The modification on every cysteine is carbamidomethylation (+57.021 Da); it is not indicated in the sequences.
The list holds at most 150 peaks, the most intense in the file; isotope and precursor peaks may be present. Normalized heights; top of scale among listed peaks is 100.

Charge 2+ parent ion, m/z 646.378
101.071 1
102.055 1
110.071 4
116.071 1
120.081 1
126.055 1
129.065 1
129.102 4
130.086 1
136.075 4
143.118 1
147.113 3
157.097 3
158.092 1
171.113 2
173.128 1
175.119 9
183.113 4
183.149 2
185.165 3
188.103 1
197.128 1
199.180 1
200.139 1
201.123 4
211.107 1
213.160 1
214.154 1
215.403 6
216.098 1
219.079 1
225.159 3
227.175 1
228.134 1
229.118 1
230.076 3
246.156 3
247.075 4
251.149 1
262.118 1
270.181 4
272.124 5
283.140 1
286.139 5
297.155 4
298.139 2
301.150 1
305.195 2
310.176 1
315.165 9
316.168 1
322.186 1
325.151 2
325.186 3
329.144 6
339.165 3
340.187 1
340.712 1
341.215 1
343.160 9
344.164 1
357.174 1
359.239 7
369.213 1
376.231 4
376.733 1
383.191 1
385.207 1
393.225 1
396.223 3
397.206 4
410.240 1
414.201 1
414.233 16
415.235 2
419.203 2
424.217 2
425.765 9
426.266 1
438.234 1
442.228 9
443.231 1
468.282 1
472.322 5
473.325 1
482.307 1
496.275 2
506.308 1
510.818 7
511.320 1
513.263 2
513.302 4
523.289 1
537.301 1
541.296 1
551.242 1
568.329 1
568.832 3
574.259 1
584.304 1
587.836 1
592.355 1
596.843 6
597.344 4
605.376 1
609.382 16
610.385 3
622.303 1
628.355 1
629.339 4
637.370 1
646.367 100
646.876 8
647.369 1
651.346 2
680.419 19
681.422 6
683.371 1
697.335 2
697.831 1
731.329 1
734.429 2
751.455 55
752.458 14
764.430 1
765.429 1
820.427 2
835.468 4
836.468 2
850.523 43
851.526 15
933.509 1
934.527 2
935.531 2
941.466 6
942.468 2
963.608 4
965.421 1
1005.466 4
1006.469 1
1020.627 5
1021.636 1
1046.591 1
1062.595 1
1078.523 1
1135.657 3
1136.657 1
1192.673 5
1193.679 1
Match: VGDGLVAAHIIAR
Est. probability: 75%
Could also be: VGDGIVAAHIIAR (prob. 25%)
These differ only by I and L, which have the same mass.
Neutral mass: 1290.741 Da
Identified fragments (first sequence):
Imm-H	110.071
a2+	129.102
internal GL-CO	143.118
b2+	157.097
y1-NH3+	158.092
internal GL	171.113
y1+	175.119
internal LV-CO	185.165
internal II-CO	199.180
internal LV	213.160
internal II	227.175
internal GDG	230.076
y2+	246.156
internal HI	251.149
internal GLV	270.181
b3+	272.124
internal DGL	286.139
a4+	301.150
internal AHI	322.186
b4+	329.144
y6++	340.712
internal GLVA	341.215
internal GDGL	343.160
internal GDGL iso1	344.164
y3+	359.239
y7++	376.231
y7++ iso1	376.733
internal DGLV	385.207
internal AAHI	393.225
a5+	414.233
a5+ iso1	415.235
b5-H2O+	424.217
y8++	425.765
y8++ iso1	426.266
b5+	442.228
b5+ iso1	443.231
y4+	472.322
y4+ iso1	473.325
y9++	482.307
y10++	510.818
y10++ iso1	511.320
a6+	513.302
b6-H2O+	523.289
b6+	541.296
y11++	568.329
y12-H2O++	587.836
y5-NH3+	592.355
y12++	596.843
y12++ iso1	597.344
y5+	609.382
y5+ iso1	610.385
p-H2O++	637.370
y6+	680.419
y6+ iso1	681.422
b8+	683.371
y7-NH3+	734.429
y7+	751.455
y7+ iso1	752.458
b9+	820.427
y8+	850.523
y8+ iso1	851.526
b10+	933.509
y9+	963.608
y10+	1020.627
y10+ iso1	1021.636
b11+	1046.591
y11+	1135.657
y11+ iso1	1136.657
y12+	1192.673
y12+ iso1	1193.679

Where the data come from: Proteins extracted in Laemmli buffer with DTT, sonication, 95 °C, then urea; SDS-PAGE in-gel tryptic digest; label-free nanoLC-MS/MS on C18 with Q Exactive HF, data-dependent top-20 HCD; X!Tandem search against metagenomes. Experimental condition: organism: microbial mat metagenome (Epsilon- and Gammaproteobacteria); material: filamentous microbial biofilm; setting: shallow-water marine gas vent, about 3 m depth; extract: total protein, Laemmli buffer and urea, in-gel trypsin digest; method: label-free nanoLC-MS/MS, C18, Q Exactive HF, data-dependent acquisition. The enzyme used for digestion was trypsin.